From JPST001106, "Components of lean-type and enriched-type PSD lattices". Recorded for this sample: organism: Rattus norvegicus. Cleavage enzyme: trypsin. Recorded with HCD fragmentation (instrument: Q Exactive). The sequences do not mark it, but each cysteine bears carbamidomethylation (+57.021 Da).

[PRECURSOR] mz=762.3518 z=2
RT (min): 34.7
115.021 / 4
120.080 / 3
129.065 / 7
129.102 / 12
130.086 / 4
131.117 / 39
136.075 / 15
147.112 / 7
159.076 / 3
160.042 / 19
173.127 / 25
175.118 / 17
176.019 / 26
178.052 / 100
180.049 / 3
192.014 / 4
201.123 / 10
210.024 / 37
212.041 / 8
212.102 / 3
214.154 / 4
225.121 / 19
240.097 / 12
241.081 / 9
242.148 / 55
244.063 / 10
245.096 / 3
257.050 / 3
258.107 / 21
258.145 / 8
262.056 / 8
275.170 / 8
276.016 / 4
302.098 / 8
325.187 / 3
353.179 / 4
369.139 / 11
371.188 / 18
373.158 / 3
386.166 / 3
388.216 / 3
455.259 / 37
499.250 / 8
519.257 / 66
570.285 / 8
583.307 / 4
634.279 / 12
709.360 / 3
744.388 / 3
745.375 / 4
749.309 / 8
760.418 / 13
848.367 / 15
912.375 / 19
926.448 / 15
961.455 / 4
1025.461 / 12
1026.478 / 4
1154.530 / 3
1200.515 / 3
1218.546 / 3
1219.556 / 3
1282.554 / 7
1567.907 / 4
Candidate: LQEQIYDDPM[Oxidation]QK [99%]
Modifications: oxidation on M10
Chemical formula: C65H102N16O24S
Theoretical neutral mass: 1522.6974 Da
Backbone bonds with an ion: 9 of 11
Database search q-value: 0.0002
Annotation: y_1 = 147.11, y_2 = 275.17, y_4 = 519.26, y_5 = 634.28, y_6 = 749.31, y_7 = 912.38, y_8 = 1025.46, y_10 = 1282.55, b_2 = 242.15, b_3 = 371.19, b_4 = 499.25, y_1-H2O = 129.10, y_1-NH3 = 130.09, y_2-NH3 = 258.15, y_4-CH4SO = 455.26, y_5-CH4SO = 570.29, y_8-CH4SO = 961.46, b_2-NH3 = 225.12, b_3-H2O = 353.18, a_2 = 214.15, internal QEQ = 386.17, imm Y = 136.08